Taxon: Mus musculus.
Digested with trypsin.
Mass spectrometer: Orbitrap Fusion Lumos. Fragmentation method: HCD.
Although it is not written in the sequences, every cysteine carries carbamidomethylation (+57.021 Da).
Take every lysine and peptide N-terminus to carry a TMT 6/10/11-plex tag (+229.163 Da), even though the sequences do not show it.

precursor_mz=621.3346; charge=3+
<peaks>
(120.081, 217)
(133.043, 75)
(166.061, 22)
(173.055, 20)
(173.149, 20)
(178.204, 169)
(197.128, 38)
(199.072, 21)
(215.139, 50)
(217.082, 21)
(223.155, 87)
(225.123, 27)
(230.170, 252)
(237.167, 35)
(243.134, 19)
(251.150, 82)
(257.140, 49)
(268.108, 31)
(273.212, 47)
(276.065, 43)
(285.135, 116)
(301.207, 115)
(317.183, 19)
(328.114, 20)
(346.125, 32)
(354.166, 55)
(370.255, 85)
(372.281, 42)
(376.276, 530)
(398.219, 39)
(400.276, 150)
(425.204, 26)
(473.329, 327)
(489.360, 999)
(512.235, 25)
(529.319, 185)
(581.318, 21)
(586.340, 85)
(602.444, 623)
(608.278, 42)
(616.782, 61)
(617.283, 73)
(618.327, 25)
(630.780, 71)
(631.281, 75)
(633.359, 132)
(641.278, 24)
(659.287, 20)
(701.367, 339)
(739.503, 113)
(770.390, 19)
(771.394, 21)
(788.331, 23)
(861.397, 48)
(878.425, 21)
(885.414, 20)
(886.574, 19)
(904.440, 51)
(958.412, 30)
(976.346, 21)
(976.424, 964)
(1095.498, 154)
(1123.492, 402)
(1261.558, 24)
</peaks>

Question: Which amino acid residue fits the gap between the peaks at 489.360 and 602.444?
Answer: The residue matching the gap of 113.084 is leucine or isoleucine (L/I), residue mass 113.084.

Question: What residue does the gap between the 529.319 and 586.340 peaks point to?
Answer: The spacing of 57.021 matches glycine (G), whose residue mass is 57.021.

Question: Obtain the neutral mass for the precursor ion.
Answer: 1860.982 Da, from (m/z − 1.00728) × 3.

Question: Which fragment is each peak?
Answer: 376.28 is y1; 489.36 is y2; 602.44 is y3; 739.50 is y4; 370.26 is y4^2; 886.57 is y5; 581.32 is y7^2; 301.21 is b1; 400.28 is b2; 529.32 is b3; 586.34 is b4; 701.37 is b5; 861.40 is b6; 976.42 is b7; 1123.49 is b8; 630.78 is b9^2; 958.41 is b7-H2O; 273.21 is a1; 372.28 is a2; 1095.50 is a8; 173.06 is int GD; 223.16 is int HI-CO; 251.15 is int HI; 257.14 is int FH-CO; 276.07 is int DC; 285.14 is int FH; 398.22 is int FHI; 120.08 is immonium F; 133.04 is immonium C(cam); 230.17 is intact tag; 631.28 is b9^2 iso1

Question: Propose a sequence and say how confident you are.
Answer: AVEGDCDFHILK
Certainty: 99%

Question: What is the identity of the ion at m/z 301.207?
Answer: m/z 301.207 is b1: the first residue (A), charge 1+.